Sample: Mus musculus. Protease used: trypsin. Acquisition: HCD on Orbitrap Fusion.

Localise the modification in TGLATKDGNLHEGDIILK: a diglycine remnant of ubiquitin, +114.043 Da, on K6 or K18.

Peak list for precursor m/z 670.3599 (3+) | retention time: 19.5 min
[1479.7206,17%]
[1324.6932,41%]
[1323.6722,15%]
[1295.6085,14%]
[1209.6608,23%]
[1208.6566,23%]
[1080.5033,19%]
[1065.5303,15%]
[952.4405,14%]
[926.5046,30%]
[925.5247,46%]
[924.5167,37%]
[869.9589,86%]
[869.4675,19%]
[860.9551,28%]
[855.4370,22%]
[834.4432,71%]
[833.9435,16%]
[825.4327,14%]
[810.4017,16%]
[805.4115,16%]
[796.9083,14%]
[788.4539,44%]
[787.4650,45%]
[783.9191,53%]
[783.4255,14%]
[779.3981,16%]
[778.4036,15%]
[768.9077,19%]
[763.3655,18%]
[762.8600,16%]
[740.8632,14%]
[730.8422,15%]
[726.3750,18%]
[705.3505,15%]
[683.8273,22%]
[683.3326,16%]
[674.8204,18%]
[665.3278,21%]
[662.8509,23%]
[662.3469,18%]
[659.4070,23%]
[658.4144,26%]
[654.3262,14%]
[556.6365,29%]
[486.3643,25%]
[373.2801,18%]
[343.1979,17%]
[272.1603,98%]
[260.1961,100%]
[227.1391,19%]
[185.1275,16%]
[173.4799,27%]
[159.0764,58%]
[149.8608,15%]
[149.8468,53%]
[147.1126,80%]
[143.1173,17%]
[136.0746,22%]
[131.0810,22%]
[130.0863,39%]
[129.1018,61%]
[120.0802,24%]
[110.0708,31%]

Site: K6. Peptide: TGLATK[GG]DGNLHEGDIILK. Take y1 at 147.1126, y2 at 260.1961 and y7 at 787.4650: this evidence fits K6 and not K18.

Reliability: 99%
Ion assignments: 260.20 = y2, 272.16 = b3, 147.11 = y1, 129.10 = y1-H2O, 159.08 = b2, 787.47 = y7, 130.09 = y1-NH3, 924.52 = y8, 110.07 = imm. H, 860.96 = y15-NH3 2+, 658.41 = y6, 486.36 = y4, 1209.66 = y11 iso1, 662.85 = y12 2+ iso1, 1208.66 = y11, 131.08 = a2, 869.47 = y15 2+, 373.28 = y3, 662.35 = y12 2+, 343.20 = b4, 833.94 = y14 2+, 185.13 = int. LA, 1323.67 = y12, 783.43 = y13 2+, 825.43 = y14-NH3 2+